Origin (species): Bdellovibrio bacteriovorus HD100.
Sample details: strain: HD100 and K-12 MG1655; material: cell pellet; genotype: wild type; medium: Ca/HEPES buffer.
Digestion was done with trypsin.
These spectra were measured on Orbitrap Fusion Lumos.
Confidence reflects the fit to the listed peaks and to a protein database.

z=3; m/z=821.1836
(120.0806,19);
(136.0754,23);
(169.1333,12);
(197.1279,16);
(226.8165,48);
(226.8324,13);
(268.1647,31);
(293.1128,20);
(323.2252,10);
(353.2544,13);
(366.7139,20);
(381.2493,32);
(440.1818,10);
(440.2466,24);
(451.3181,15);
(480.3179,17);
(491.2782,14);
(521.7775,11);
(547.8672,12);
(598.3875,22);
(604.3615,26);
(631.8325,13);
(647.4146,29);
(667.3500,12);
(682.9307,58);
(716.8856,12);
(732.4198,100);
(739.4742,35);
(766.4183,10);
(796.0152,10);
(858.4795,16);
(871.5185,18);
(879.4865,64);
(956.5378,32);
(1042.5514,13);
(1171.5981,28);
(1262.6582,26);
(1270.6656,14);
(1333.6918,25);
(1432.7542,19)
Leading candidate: [+304.2071]-K[+304.2071]LIMAQALLSSVFK[+304.2071]
Probability: 99%
Modified residues: a TMTpro tag on the N-terminus, a TMTpro tag on K1 and a TMTpro tag on K14
Calculated mass: 2460.5324 Da
Explained intensity: 23%
Bonds covered: 7 of 13
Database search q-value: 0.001
Measured neutral mass: 2460.529 Da
Peak annotations:
- b7^2+, 682.9307
- b8^2+, 739.4742
- b6^2+, 647.4146
- y2, 598.3875
- immonium F, 120.0806
- y5, 871.5185
- y1, 451.3181
- b4^2+, 547.8672
- b9^2+, 796.0152